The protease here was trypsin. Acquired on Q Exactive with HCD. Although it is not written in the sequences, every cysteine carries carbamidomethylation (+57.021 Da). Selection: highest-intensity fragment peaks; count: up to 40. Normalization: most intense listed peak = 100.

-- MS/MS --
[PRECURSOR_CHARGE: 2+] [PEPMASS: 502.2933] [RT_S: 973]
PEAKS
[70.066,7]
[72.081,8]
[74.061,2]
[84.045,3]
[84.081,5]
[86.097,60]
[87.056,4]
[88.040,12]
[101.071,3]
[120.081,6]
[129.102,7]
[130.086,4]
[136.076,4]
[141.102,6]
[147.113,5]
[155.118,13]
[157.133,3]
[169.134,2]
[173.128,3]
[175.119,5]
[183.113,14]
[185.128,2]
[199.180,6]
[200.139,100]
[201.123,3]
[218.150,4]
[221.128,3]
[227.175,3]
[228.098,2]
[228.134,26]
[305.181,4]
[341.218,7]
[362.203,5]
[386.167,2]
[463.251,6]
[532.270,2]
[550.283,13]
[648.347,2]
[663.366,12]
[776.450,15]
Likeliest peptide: NILLSTGSAK
Probability correct: 99%
Other candidates: none found
Elemental formula: C43H78N12O15
Calculated monoisotopic mass: 1002.5710 Da
Error: +1.1 ppm
Share of listed intensity explained: 75%
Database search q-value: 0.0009
Stretches of unproven order: N1-I2
Assignments: 74.06: imm. T, 84.08: imm. K-NH3, 86.10: imm. L/I, 87.06: a1, 129.10: y1-H2O, 130.09: y1-NH3, 147.11: y1, 199.18: IL-CO internal, 200.14: a2, 201.12: y2-NH3, 218.15: y2, 227.18: IL internal, 228.13: b2, 305.18: y3, 341.22: b3, 362.20: y4, 463.25: y5, 532.27: y6-H2O, 550.28: y6, 663.37: y7, 776.45: y8